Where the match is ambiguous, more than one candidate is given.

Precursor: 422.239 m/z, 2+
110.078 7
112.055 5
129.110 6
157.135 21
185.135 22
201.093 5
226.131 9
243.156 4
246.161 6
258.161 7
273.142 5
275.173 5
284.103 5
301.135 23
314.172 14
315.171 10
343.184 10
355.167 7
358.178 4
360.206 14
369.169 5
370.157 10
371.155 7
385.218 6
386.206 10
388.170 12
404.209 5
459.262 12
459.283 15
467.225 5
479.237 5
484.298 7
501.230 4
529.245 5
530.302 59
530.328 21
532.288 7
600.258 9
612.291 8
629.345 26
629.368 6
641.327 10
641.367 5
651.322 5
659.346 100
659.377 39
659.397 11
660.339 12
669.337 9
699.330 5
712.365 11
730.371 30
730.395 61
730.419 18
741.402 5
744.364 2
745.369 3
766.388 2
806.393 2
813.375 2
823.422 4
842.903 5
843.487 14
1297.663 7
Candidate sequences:
#1 IAEAVNAR, firm, 99%
PTMs: none
Bond coverage: 7 of 7
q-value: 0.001
Precursor neutral mass: 842.463 Da
Residues whose order the peaks leave open: none
What each peak is: 157.135 [a2], 185.135 [b2], 201.093 [internal AE], 246.161 [y2], 314.172 [b3], 343.184 [y3-NH3], 360.206 [y3], 385.218 [b4], 459.262 [y4], 484.298 [b5], 530.302 [y5], 641.327 [y6-H2O], 641.367 [a7], 651.322 [b7-H2O], 659.346 [y6], 660.339 [y6 M+1], 669.337 [b7], 712.365 [y7-H2O], 730.395 [y7], 843.487 [parent]

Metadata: The study's record names Arabidopsis thaliana and Zea mays. The sample was digested using trypsin. Recorded on TripleTOF 5600.